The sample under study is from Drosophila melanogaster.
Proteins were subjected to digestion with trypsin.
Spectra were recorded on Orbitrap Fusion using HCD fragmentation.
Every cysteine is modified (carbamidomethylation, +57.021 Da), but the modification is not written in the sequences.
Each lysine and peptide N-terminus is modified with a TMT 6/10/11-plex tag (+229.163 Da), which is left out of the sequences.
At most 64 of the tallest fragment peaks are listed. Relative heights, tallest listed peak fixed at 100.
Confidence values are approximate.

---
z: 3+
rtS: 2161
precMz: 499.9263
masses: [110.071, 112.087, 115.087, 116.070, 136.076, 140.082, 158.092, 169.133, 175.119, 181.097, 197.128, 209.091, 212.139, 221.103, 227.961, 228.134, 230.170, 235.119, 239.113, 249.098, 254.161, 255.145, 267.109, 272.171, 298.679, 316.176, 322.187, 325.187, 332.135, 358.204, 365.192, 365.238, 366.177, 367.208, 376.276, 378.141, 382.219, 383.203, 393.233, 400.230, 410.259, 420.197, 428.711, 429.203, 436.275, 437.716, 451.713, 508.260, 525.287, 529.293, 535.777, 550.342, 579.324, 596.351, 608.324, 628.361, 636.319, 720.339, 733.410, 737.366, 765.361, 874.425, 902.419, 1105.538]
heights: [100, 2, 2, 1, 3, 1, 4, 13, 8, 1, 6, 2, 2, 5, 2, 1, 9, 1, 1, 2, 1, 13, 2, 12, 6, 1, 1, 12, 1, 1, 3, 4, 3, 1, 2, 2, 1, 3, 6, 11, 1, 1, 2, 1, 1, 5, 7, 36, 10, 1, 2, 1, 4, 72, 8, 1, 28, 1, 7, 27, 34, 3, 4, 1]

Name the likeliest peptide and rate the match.
YDQEHPVQPR
How sure: 99%

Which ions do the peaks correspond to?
{"immonium H": 110.071, "y5": 596.351, "b2": 508.260, "b4": 765.361, "b3": 636.319, "a4": 737.366, "internal-PV-CO": 169.133, "y2-NH3": 255.145, "internal-PVQ": 325.187, "y2": 272.171, "y3": 400.230, "intact tag": 230.170, "a3": 608.324, "y1": 175.119, "b5++": 451.713, "y6": 733.410, "internal-PV": 197.128, "y5++": 298.679, "b1": 393.233, "y5-NH3": 579.324, "b5": 902.419, "a1": 365.238, "y1-NH3": 158.092, "immonium Y": 136.076, "y3-NH3": 383.203, "a5": 874.425, "internal-EH-H2O": 249.098, "internal-EH": 267.109, "immonium R-NH3": 112.087, "internal-HP": 235.119, "y3-H2O": 382.219, "y6++": 367.208, "internal-VQ": 228.134, "y2-H2O": 254.161, "internal-EH-CO": 239.113, "y9": 1105.538}

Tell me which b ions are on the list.
b1, b2, b3, b4 and b5.

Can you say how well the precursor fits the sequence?
Referenced to the computed m/z of 499.9264, the error is -0.3 ppm.

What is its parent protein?
FI19812p1 (CG5484-RC, H8F4V3), residues 205 to 214; number of other genes with the same peptide: 2.